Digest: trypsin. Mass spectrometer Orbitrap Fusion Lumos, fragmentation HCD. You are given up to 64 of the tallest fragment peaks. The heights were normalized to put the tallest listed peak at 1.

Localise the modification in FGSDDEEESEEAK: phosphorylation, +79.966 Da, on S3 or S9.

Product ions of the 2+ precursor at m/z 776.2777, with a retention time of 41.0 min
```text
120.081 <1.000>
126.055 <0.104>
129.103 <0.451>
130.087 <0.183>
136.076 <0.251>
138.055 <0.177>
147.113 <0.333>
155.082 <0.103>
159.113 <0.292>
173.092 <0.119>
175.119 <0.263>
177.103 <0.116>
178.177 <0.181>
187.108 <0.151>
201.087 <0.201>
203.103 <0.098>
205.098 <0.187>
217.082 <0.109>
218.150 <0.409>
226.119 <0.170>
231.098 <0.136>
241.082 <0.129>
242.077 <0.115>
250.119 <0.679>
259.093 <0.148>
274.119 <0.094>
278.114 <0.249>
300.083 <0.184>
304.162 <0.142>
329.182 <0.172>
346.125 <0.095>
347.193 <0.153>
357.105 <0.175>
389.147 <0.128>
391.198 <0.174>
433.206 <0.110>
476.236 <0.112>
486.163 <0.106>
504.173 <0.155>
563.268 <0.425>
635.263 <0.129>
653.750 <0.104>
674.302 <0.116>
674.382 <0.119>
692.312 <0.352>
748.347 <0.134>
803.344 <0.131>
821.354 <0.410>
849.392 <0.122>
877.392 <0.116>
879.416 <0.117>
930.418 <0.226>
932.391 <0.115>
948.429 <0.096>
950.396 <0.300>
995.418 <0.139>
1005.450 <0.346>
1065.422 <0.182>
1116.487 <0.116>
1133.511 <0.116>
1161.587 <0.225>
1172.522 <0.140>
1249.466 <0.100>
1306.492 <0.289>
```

The fragment evidence, y(5) at 563.268, y(6) at 692.312 and y(7) at 821.354, agrees with S3 but not with S9. The peptide is FGS[Phospho]DDEEESEEAK, with the modification on S3.

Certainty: very strong, 99%
Marked peaks:
147.113	y(1)
218.150	y(2)
347.193	y(3)
476.236	y(4)
563.268	y(5)
692.312	y(6)
821.354	y(7)
950.396	y(8)
1065.422	y(9)
205.098	b(2)
129.103	y(1)-H2O
130.087	y(1)-NH3
329.182	y(3)-H2O
674.302	y(6)-H2O
803.344	y(7)-H2O
932.391	y(8)-H2O
1249.466	y(11)-H3PO4
1306.492	y(12)-H3PO4
653.750	y(12)-H3PO4 2+
274.119	b(3)-H3PO4
389.147	b(4)-H3PO4
504.173	b(5)-H3PO4
177.103	a(2)
173.092	internal EA-CO
201.087	internal EA
217.082	internal ES
231.098	internal EE-CO
241.082	internal EE-H2O
259.093	internal EE
346.125	internal EES
120.081	immonium F